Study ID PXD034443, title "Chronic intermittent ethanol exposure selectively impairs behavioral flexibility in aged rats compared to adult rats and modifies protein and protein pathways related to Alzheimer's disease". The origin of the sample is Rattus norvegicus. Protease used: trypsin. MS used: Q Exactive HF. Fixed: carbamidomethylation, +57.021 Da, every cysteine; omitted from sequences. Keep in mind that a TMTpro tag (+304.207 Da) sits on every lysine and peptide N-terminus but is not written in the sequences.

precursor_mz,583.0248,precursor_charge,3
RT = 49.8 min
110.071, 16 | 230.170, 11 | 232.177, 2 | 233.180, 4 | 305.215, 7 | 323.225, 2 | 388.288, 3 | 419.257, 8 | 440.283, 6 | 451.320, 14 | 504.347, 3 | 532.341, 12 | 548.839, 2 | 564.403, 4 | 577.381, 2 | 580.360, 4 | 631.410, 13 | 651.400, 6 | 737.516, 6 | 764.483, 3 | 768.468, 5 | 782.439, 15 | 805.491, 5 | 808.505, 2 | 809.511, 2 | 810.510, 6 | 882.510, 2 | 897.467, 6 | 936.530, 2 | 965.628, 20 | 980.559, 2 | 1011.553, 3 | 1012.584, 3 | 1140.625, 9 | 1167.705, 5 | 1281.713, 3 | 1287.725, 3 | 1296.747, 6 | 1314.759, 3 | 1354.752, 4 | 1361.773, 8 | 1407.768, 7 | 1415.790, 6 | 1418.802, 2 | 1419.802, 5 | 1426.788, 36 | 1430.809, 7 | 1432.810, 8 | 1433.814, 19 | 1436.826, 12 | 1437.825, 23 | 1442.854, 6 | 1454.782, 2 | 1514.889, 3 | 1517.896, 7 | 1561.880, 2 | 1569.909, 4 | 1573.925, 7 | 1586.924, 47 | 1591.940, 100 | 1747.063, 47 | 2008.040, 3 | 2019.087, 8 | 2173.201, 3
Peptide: KLDMAEK
Estimated probability: 90%
Close rivals: none in contention
Explained intensity: 23%
Species: Rattus norvegicus
Order not shown by the fragments: none
Fragment assignments:
110.071, 16 unassigned | 230.170, 11 unassigned | 232.177, 2 unassigned | 233.180, 4 unassigned | 305.215, 7 tag ion | 323.225, 2 unassigned | 388.288, 3 unassigned | 419.257, 8 unassigned | 440.283, 6 unassigned | 451.320, 14 y1 | 504.347, 3 unassigned | 532.341, 12 unassigned | 548.839, 2 b4^2 | 564.403, 4 unassigned | 577.381, 2 unassigned | 580.360, 4 y2 | 631.410, 13 unassigned | 651.400, 6 y3 | 737.516, 6 b1 | 764.483, 3 unassigned | 768.468, 5 unassigned | 782.439, 15 y4 | 805.491, 5 unassigned | 808.505, 2 unassigned | 809.511, 2 unassigned | 810.510, 6 unassigned | 882.510, 2 unassigned | 897.467, 6 y5 | 936.530, 2 unassigned | 965.628, 20 b3 | 980.559, 2 unassigned | 1011.553, 3 unassigned | 1012.584, 3 unassigned | 1140.625, 9 unassigned | 1167.705, 5 b5 | 1281.713, 3 unassigned | 1287.725, 3 unassigned | 1296.747, 6 b6 | 1314.759, 3 unassigned | 1354.752, 4 unassigned | 1361.773, 8 unassigned | 1407.768, 7 unassigned | 1415.790, 6 unassigned | 1418.802, 2 unassigned | 1419.802, 5 unassigned | 1426.788, 36 unassigned | 1430.809, 7 unassigned | 1432.810, 8 unassigned | 1433.814, 19 unassigned | 1436.826, 12 unassigned | 1437.825, 23 unassigned | 1442.854, 6 unassigned | 1454.782, 2 unassigned | 1514.889, 3 unassigned | 1517.896, 7 unassigned | 1561.880, 2 unassigned | 1569.909, 4 unassigned | 1573.925, 7 unassigned | 1586.924, 47 unassigned | 1591.940, 100 unassigned | 1747.063, 47 precursor | 2008.040, 3 unassigned | 2019.087, 8 unassigned | 2173.201, 3 unassigned